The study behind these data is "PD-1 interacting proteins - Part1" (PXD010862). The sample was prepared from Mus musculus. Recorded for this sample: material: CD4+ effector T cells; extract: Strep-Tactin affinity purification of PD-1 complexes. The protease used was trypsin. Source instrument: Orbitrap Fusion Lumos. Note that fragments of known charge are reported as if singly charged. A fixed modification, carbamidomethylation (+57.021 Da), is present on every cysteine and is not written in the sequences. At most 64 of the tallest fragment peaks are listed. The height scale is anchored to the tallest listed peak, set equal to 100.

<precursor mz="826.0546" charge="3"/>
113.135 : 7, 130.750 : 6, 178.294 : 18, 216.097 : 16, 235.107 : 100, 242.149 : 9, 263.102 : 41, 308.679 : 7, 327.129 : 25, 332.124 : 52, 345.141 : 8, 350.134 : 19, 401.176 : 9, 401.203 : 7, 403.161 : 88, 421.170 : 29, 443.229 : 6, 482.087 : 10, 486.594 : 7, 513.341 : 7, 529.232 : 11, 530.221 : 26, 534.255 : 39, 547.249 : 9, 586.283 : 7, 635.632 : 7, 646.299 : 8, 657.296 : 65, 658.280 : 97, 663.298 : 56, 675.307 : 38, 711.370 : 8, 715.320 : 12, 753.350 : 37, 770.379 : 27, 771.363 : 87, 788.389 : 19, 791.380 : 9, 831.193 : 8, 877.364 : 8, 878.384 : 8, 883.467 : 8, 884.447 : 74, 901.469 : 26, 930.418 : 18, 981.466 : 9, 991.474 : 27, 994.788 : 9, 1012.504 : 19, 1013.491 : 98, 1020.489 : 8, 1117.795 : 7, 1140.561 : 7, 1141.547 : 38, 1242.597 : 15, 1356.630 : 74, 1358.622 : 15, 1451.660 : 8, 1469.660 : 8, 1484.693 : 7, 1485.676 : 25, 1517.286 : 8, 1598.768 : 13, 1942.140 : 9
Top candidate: no reliable match
Neutral mass: 2475.142 Da